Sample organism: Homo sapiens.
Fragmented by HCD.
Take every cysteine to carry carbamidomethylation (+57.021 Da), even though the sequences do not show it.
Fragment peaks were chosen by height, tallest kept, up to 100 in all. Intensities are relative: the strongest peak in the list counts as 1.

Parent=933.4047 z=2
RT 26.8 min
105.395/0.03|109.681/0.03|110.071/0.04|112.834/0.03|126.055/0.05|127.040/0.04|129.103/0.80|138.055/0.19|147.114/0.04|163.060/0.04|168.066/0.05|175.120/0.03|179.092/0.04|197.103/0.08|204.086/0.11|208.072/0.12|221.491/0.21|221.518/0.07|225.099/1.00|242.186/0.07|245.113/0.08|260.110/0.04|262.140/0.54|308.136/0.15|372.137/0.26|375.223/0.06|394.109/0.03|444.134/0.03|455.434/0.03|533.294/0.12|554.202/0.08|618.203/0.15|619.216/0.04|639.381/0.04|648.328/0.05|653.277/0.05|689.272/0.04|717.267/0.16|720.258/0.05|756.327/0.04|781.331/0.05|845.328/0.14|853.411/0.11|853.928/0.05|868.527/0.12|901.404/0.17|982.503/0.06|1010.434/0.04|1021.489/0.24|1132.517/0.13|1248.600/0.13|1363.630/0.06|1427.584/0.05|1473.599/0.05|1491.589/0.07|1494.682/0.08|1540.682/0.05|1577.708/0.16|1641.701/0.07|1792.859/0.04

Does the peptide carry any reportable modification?
Yes, it has oxidation on M3.

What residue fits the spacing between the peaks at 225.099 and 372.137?
A difference of 147.038 is observed; it matches methionine (M) with oxidation, residue mass 147.035.

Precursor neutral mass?
From (m/z − 1.00728) × 2 we get 1864.795 Da.

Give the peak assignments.
y2: 262.140
y3: 375.223
y5: 533.294
y6: 648.328
y10: 1021.489
y12: 1248.600
y13: 1363.630
y14: 1494.682
y15: 1641.701
b2: 225.099
b3: 372.137
b5: 618.203
b6: 717.267
b7: 845.328
b14: 1491.589
y2-17: 245.113
y11-17: 1132.517
y15-64: 1577.708
b3-64: 308.136
b5-64: 554.202
b6-64: 653.277
b7-64: 781.331
b14-64: 1427.584
b14-18: 1473.599
b15-64: 1540.682
a2: 197.103
a6: 689.272
p-64(2+): 901.404
int. IK: 242.186
int. M[Oxidation]MD: 394.109
imm. H: 110.071

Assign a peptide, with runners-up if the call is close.
SHM[Oxidation]MDVQGSTQDSAIKD (99%)

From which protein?
Protein disulfide-isomerase A4 (PDIA4, P13667), residues 371 to 387.